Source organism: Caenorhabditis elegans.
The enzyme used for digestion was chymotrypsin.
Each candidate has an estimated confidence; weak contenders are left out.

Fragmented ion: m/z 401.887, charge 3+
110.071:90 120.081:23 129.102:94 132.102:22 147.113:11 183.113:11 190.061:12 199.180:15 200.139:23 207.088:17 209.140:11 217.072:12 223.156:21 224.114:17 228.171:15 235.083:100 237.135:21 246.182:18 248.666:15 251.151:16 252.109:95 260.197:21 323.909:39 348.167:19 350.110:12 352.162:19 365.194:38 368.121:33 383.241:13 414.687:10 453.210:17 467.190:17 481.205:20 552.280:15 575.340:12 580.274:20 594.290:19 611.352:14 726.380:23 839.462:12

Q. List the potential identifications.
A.
* NHILDDHVKL 0.99

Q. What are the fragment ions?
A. Imm-H at 110.071, y1 at 132.102, internal HV-CO at 209.140, internal HI-CO at 223.156, a2 at 224.114, internal VK at 228.171, b2-NH3 at 235.083, internal HV at 237.135, y4++ at 248.666, internal HI at 251.151, b2 at 252.109, y2 at 260.197, b3-NH3 at 348.167, internal DHV at 352.162, b3 at 365.194, internal DDH at 368.121, b7-NH3++ at 414.687, internal DDHV at 467.190, internal LDDH at 481.205, y5 at 611.352, y6 at 726.380, y7 at 839.462

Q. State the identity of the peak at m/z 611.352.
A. Ion y5 is the peak at m/z 611.352: the last 5 residues (DHVKL), charge 1+.

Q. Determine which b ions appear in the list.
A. b2 and b3.

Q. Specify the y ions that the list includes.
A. y1, y2, y4, y5, y6 and y7.